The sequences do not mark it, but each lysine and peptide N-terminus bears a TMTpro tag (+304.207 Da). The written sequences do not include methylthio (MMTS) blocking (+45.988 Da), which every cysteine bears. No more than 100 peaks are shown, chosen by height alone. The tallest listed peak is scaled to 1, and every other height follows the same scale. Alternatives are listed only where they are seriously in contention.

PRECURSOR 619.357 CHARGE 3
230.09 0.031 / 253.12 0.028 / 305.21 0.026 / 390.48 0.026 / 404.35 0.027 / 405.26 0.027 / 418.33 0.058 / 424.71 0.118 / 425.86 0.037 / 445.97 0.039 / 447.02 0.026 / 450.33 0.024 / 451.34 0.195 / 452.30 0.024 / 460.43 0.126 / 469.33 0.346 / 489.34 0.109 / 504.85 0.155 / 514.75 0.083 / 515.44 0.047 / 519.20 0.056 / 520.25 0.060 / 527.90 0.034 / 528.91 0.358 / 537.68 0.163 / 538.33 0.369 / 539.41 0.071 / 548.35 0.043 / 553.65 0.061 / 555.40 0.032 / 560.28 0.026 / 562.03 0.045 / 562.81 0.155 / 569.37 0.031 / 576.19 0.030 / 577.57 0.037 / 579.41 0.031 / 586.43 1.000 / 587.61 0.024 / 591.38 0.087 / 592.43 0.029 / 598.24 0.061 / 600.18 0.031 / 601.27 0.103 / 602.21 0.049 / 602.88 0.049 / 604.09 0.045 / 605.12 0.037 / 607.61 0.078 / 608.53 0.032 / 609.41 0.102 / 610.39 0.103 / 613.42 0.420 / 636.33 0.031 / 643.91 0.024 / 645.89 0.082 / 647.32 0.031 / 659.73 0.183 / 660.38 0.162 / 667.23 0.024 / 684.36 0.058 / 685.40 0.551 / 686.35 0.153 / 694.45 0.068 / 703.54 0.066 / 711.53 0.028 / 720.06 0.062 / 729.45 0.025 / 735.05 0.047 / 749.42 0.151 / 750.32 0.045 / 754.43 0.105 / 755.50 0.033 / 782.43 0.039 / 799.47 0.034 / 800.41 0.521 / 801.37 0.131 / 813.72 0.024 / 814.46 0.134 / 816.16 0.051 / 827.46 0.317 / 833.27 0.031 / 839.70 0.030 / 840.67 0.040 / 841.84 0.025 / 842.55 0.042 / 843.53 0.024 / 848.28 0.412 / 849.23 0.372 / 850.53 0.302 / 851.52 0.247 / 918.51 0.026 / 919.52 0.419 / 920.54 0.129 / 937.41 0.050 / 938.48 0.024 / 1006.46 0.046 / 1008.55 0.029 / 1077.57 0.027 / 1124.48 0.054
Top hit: IAPYVAHN[+0.9840]FSK
ID confidence: firm
Not ruled out: none
Theoretical neutral mass: 1855.0489 Da; Share of listed intensity explained: 53%; Cleavages seen: 9 of 10; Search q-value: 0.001; Neutral mass: 1855.049 Da; Stretches of unproven order: P3-Y4
Ions assigned: 418.33 = b1, 424.71 = b5(2+), 451.34 = y1, 452.30 = y1 iso1, 460.43 = b6(2+) or y5-H2O(2+), 469.33 = y5(2+), 489.34 = b2, 504.85 = y6(2+), 528.91 = b7(2+), 538.33 = y2, 539.41 = y2 iso1, 586.43 = b8(2+) or b3, 613.42 = parent-H2O(3+), 659.73 = b9(2+), 684.36 = y9(2+), 685.40 = y3, 686.35 = y3 iso1, 749.42 = b4, 750.32 = b4 iso1, 782.43 = y4-H2O, 800.41 = y4, 801.37 = y4 iso1, 919.52 = b6, 920.54 = b6 iso1, 937.41 = y5, 938.48 = y5 iso1, 1008.55 = y6

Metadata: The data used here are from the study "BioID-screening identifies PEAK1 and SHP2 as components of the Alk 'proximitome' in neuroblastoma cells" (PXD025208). Taxonomy: Homo sapiens. Conditions of this sample: strain: neuroblastoma cell line expressing inducible ALK-BirA*; material: cells; extract: streptavidin pull-down of biotinylated proteins. Proteins were proteolysed with trypsin. Spectra were acquired by CID fragmentation; the instrument was Orbitrap Fusion Lumos. Fragment masses are of low resolution, good to about 0.5 m/z.